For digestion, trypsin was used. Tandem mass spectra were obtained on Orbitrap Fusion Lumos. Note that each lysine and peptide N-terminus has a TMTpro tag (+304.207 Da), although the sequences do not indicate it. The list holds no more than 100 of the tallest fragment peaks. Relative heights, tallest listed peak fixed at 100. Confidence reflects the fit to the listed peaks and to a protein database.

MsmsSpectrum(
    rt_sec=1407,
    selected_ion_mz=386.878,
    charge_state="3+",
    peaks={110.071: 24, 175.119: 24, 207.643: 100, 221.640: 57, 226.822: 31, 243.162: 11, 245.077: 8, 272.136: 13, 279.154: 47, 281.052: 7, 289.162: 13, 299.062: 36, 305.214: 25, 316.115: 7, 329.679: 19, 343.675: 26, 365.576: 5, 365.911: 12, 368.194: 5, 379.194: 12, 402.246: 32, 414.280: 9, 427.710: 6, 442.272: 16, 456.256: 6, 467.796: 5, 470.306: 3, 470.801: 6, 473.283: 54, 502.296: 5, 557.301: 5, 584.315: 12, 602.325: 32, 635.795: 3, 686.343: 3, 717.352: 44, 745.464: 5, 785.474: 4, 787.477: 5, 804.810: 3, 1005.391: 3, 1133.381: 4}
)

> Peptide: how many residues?
It has 7 residues.

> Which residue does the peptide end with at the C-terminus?
Residue: arginine (R).

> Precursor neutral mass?
It is 1157.612 Da, since (m/z − 1.00728) × 3 gives that value.

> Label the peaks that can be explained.
175.12 -> y(1) | 289.16 -> y(2) | 402.25 -> y(3) | 473.28 -> y(4) | 602.33 -> y(5) | 717.35 -> y(6) | 442.27 -> b(1) | 221.64 -> b(1)++ | 557.30 -> b(2) | 279.15 -> b(2)++ | 686.34 -> b(3) | 343.68 -> b(3)++ | 379.19 -> b(4)++ | 272.14 -> y(2)-NH3 | 456.26 -> y(4)-NH3 | 584.32 -> y(5)-H2O | 414.28 -> a(1) | 245.08 -> internal DE | 316.12 -> internal DEA | 110.07 -> imm H | 305.21 -> intact tag

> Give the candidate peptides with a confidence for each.
HDEALNR
How sure: 99%
Alternatives: none

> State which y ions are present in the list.
y1, y2, y3, y4, y5 and y6.

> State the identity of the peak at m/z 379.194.
m/z 379.194 is b(4)++: the first 4 residues (HDEA), charge 2+.

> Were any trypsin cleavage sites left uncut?
No.